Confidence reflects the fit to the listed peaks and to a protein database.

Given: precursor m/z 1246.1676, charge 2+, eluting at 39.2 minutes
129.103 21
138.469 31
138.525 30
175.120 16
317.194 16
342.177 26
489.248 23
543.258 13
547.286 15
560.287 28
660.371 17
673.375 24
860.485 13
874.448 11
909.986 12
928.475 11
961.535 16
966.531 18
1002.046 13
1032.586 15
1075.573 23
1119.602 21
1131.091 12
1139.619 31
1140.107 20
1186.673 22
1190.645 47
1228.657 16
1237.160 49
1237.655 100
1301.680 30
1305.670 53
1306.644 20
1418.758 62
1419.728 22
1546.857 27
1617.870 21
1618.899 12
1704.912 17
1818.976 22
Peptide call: NVQFALNSAKLDASATSILTEAAR, 0.99
Formula: C107H179N31O37; Theoretical neutral mass: 2490.3078 Da; Share of listed intensity explained: 83%; Bonds covered: 19 of 23; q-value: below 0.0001
Fragment assignments: y1 175.120, y3 317.194, b3 342.177, b4 489.248, b5-NH3 543.258, y5 547.286, b5 560.287, y6 660.371, b6 673.375, y8 860.485, b8 874.448, y18++ 909.986, b9-NH3 928.475, y9 961.535, y19++ 966.531, y20++ 1002.046, y10 1032.586, y21++ 1075.573, y11 1119.602, y22-NH3++ 1131.091, y22++ 1139.619, b11 1186.673, y12 1190.645, p-H2O++ 1237.160, p-NH3++ 1237.655, b12 1301.680, y13 1305.670, y14 1418.758, y15 1546.857, y16 1617.870, y17 1704.912, y18 1818.976

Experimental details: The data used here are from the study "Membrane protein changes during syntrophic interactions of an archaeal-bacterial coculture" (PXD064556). Organisms in this study: Nitratidesulfovibrio vulgaris str. Hildenborough and Methanococcus maripaludis S2. Experimental condition: material: whole cells; medium: CCMA medium, anaerobic, 37 °C; time: stationary phase. enzyme=trypsin. The fragmentation method was HCD, and the measurements were made on Orbitrap Exploris 480.